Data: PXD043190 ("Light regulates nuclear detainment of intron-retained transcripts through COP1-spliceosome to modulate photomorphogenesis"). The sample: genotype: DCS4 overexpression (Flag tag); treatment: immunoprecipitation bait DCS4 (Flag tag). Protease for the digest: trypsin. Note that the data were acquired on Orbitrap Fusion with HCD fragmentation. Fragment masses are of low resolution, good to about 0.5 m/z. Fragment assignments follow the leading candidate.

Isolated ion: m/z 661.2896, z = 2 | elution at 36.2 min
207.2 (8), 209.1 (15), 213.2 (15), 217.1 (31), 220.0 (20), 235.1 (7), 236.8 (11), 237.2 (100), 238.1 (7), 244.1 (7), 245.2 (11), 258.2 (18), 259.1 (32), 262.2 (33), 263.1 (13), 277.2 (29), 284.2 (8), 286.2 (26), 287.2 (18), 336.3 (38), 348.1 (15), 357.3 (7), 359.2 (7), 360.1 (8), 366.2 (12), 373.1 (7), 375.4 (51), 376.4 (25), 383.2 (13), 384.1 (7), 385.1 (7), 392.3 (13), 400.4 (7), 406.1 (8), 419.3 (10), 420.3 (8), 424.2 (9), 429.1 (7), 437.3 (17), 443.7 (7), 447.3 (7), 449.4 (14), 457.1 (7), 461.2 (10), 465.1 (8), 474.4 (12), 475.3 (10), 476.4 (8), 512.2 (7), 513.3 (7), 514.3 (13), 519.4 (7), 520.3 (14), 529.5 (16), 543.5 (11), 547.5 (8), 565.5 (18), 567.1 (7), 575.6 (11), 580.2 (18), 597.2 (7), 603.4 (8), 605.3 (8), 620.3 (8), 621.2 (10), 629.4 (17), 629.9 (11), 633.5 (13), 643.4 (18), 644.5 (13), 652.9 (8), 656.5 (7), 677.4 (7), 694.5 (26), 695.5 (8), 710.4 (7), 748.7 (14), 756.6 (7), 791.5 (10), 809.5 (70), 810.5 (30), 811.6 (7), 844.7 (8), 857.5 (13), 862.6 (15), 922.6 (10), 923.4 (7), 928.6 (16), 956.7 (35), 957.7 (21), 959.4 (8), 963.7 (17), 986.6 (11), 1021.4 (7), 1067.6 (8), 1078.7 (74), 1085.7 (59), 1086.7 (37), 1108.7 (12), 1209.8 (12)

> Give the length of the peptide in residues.
It contains 11 residues.

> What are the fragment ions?
a2 209.1; y2 or b2 237.2; b3 336.3; y3 366.2; b4-18 419.3; b4 437.3; b5-18 547.5; b5 565.5; b6-17 677.4; b6 694.5; b6 13C 695.5; b7-18 791.5; b7 809.5; b7 13C 810.5; b8 956.7; b8 13C 957.7; y8 986.6; y9 or b9 1085.7

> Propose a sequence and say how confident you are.
VHVTQEDFEM(ox)A
Confidence in the match: secure